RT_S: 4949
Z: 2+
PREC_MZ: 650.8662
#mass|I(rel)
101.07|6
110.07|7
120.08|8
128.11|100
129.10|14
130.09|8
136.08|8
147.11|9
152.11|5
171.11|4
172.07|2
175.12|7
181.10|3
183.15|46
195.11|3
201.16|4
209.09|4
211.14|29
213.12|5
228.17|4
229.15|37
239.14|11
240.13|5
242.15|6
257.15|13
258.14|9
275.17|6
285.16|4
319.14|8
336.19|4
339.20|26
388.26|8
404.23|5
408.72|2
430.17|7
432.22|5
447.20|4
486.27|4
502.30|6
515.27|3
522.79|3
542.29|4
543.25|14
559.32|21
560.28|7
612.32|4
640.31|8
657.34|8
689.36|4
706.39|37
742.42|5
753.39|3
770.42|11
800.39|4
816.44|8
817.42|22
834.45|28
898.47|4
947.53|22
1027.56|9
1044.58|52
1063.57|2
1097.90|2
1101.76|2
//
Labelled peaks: 147.11 is y1, 275.17 is y2, 388.26 is y3, 502.30 is y4, 559.32 is y5, 706.39 is y6, 834.45 is y7, 947.53 is y8, 1044.58 is y9, 522.79 is y9++, 257.15 is b2, 742.42 is b6, 129.10 is y1-H2O, 130.09 is y1-NH3, 258.14 is y2-NH3, 542.29 is y5-NH3, 689.36 is y6-NH3, 817.42 is y7-NH3, 1027.56 is y9-NH3, 239.14 is b2-H2O, 336.19 is b3-H2O, 128.11 is a1, 229.15 is a2, 183.15 is internal-PL-CO, 211.14 is internal-PL, 242.15 is internal-LQ, 285.16 is internal-GNL, 319.14 is internal-FGN, 339.20 is internal-PLQ, 432.22 is internal-FGNL, 447.20 is internal-QFGN, 486.27 is internal-PLQF, 657.34 is internal-PLQFGN, 101.07 is Imm-Q, 120.08 is Imm-F
Best hit: (+42.01)-LTPLQFGNLQK
ID confidence: very strong, 99%
Modifications: acetylation on the N-terminus
Formula: C60H97N15O17
Theoretical neutral mass: 1299.7187 Da
Explained intensity: 80%
Species: Homo sapiens
Neutral mass: 1299.718 Da
Order not fixed by the main ion series: L1-T2

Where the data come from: The sample was prepared from Homo sapiens. Enzyme used for proteolysis: trypsin. Fragmentation method: HCD.